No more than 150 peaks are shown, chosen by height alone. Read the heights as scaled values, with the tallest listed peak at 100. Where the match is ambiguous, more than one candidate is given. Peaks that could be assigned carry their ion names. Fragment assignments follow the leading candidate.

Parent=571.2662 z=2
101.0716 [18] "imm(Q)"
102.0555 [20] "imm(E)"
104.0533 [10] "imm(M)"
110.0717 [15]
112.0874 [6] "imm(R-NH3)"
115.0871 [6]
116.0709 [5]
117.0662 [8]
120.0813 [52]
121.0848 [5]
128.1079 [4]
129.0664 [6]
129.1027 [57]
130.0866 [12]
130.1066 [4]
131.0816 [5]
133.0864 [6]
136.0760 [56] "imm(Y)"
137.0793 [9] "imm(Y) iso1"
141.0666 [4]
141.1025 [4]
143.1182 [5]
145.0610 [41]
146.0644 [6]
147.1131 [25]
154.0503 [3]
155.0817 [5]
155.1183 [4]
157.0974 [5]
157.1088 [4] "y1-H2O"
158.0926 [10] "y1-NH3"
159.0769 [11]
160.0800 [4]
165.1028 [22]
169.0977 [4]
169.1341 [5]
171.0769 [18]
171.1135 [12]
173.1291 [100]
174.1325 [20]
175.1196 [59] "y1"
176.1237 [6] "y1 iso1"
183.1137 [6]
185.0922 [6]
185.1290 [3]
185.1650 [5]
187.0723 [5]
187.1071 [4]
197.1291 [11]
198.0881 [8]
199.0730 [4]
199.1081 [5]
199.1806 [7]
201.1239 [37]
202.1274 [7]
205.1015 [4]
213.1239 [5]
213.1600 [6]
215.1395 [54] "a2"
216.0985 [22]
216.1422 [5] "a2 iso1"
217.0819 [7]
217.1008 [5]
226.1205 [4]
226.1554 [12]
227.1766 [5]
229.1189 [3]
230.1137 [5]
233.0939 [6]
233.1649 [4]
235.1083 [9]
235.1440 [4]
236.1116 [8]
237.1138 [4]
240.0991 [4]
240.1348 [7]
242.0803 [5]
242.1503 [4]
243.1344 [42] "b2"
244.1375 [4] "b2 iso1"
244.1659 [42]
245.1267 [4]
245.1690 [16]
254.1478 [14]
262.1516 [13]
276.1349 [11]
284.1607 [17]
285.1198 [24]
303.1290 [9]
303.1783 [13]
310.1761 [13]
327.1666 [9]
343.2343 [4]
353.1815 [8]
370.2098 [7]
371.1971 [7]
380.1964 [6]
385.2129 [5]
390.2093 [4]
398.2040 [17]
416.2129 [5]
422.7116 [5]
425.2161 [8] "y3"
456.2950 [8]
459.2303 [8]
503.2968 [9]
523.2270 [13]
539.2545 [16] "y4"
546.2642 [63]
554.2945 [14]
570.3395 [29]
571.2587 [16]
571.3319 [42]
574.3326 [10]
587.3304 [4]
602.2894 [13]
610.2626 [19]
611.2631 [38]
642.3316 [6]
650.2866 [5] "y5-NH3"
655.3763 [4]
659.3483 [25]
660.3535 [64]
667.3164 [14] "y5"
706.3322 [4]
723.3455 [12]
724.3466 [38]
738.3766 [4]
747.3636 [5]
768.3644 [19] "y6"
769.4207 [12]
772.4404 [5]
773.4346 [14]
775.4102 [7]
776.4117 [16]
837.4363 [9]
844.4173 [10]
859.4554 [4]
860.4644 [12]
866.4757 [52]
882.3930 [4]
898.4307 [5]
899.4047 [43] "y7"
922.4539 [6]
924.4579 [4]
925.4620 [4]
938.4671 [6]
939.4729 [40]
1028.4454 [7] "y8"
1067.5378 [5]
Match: LEMTQNSYR, probability 99%
PTMs: none; Formula: C47H76N14O17S; Monoisotopic mass: 1140.5234 Da; Mass error: -4.8 ppm; Backbone bonds with an ion: 7 of 8; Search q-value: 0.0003; Organism: Homo sapiens; Order not fixed by the main ion series: S7-Y8

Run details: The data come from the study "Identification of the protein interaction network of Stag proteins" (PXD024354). This sample is of Homo sapiens origin. Conditions of this sample: strain: HCT116 RAD21-mAID-mClover OsTIR1; material: chromatin-bound protein immunoprecipitate. Proteolytic enzyme: trypsin. The spectra were recorded on Q Exactive. Fragment m/z values are singly charged equivalents where a charge could be assigned, and as recorded otherwise.